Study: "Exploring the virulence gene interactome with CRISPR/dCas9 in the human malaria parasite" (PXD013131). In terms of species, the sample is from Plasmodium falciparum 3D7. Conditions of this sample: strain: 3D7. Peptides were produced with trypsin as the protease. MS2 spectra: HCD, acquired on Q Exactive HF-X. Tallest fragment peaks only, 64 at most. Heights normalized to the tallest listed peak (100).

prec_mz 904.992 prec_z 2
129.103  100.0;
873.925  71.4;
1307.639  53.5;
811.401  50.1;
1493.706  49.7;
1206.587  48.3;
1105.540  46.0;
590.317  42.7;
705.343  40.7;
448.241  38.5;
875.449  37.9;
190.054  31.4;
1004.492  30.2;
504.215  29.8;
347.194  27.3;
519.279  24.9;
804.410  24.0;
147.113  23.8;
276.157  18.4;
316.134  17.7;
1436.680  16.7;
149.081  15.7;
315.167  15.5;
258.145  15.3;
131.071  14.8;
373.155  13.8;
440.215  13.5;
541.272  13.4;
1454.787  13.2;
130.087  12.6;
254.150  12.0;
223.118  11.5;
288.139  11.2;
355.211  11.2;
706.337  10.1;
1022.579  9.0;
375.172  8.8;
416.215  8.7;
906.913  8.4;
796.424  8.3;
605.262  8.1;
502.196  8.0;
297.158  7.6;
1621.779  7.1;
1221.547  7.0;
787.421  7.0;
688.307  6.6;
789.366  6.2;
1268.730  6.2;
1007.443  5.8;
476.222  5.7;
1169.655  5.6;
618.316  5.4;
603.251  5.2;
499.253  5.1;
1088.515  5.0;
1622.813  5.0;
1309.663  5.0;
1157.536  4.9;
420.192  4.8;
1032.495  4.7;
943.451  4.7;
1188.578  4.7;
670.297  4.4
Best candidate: RLSNQPNLVFVGEHAK
P(correct): 90%
Lower-ranked matches: none
Modified residues: none; Chemical formula: C80H129N25O23; Intensity explained: 18%; Source protein: GTP-binding nuclear protein Ran (P38545)
Peak assignments:
ion	m/z
y1-H2O	129.10
y1	147.11
y5	541.27
b13	1454.79
y1-NH3	130.09
y3	355.21
b9	1022.58
b14++	796.42
y7	787.42
b11	1268.73
b10	1169.66